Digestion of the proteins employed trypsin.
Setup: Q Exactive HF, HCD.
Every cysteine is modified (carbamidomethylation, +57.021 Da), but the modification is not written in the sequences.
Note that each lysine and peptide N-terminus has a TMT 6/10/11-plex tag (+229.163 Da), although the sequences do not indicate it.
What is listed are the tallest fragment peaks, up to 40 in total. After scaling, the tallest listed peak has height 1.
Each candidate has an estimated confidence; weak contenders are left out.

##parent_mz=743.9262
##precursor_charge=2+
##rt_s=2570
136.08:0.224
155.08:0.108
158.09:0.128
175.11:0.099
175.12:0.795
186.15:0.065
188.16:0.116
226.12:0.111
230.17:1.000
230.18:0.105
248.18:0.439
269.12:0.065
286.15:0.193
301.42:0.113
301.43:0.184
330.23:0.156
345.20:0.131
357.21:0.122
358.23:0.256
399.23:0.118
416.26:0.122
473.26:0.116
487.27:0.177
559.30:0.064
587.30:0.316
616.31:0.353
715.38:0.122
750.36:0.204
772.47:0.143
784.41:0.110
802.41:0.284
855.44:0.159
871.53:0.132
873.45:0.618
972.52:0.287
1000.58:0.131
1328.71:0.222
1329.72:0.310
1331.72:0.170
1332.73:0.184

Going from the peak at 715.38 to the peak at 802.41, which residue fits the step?
The gap equals 87.03 and corresponds to serine (S), which has a residue mass of 87.03.

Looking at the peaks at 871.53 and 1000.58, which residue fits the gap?
The residue matching the gap of 129.05 is glutamate (E), residue mass 129.04.

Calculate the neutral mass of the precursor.
The m/z less the proton mass (1.00728), all multiplied by 2, is 1485.838 Da.

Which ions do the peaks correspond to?
175.12 → y1 +R
416.26 → y3 +LQ
772.47 → y7
871.53 → y8 +V
1000.58 → y9 +E
358.23 → b1 +Q
487.27 → b2 +E
616.31 → b3 +E
715.38 → b4 +V
802.41 → b5 +S
873.45 → b6 +A
972.52 → b7 +V
158.09 → y1-NH3
286.15 → y2-NH3
399.23 → y3-NH3
784.41 → b5-H2O
855.44 → b6-H2O
330.23 → a1
357.21 → internal VSAV
230.17 → tag ion

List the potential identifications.
QEEVSAVVLQR
Probability: 0.99

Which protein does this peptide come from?
Sodium channel protein type 8 subunit alpha (Scn8a, Q9WTU3), residues 1892 to 1902.

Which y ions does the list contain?
y1, y3, y7, y8 and y9.

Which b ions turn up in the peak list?
b1, b2, b3, b4, b5, b6 and b7.